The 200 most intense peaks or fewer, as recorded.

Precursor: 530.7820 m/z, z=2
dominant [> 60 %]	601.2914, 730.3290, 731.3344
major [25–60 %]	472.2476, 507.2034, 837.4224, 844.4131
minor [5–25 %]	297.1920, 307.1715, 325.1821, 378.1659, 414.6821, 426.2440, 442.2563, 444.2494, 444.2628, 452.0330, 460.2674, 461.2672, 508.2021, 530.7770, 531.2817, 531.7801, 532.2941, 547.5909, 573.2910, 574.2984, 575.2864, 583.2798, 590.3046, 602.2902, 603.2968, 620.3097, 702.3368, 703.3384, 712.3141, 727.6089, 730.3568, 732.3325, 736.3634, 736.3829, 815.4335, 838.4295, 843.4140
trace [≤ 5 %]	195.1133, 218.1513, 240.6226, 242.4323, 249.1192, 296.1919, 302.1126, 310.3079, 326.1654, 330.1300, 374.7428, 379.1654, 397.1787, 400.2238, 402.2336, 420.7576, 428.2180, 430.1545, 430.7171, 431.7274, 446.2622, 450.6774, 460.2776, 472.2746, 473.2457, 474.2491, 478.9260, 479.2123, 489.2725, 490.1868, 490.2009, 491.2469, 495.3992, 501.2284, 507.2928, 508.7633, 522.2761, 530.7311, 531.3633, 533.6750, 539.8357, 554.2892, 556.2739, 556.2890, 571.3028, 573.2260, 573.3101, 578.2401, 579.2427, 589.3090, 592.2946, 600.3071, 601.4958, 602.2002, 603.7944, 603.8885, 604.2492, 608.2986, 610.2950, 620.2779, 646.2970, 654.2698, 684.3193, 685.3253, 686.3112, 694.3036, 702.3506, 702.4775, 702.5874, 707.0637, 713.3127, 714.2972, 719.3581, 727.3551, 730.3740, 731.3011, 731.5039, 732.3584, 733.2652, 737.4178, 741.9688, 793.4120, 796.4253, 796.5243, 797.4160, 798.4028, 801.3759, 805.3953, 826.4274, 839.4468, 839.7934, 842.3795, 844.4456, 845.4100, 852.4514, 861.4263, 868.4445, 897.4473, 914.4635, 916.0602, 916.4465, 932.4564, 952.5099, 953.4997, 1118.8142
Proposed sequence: none found

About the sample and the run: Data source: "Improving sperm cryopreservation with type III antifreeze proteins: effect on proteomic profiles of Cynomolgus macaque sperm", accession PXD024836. Sample details: organism: Macaca fascicularis; material: sperm. The sample was digested using trypsin. Instrument = timsTOF Pro.